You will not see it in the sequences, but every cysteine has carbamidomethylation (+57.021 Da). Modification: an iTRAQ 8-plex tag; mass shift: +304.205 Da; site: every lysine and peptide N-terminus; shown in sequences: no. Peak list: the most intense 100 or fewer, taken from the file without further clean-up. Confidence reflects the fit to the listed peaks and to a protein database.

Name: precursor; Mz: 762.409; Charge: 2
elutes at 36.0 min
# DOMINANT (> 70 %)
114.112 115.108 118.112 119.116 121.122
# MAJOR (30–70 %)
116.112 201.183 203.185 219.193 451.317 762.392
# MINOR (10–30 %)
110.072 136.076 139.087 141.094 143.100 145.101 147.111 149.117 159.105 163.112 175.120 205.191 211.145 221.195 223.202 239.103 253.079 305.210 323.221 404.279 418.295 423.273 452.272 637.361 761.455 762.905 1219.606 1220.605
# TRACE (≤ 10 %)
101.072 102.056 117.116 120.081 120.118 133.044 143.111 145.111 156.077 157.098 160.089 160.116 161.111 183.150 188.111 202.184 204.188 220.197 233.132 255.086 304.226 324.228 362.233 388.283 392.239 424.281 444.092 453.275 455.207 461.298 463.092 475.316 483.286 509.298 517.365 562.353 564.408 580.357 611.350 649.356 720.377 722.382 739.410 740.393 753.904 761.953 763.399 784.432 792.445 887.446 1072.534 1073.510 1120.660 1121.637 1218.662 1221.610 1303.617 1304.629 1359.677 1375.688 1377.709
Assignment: FGQFCEK
Reliability: 0.70
Also possible: none in contention
Annotated peaks: 451.317 y1 +K, 580.357 y2 +E, 740.393 y3 +C, 887.446 y4 +F, 1072.534 y6 +GQ, 452.272 b1 +F, 509.298 b2 +G, 637.361 b3 +Q, 784.432 b4 +F, 1073.510 b6 +CE, 562.353 y2-18, 722.382 y3-18, 424.281 a1, 753.904 prec-17^2+, 101.072 imm. Q, 102.056 imm. E, 133.044 imm. C(cam), 305.210 cleaved tag, 114.112 reporter, 115.108 reporter, 116.112 reporter, 117.116 reporter, 118.112 reporter, 119.116 reporter, 120.118 reporter, 121.122 reporter, 453.275 b1 isotope

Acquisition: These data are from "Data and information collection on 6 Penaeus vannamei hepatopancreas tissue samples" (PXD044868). Sample species: Penaeus vannamei. Experimental condition: material: hepatopancreas; treatment: white spot syndrome virus infection; time: 12 h post infection. The digesting enzyme was trypsin. Acquisition instrument: Q Exactive HF.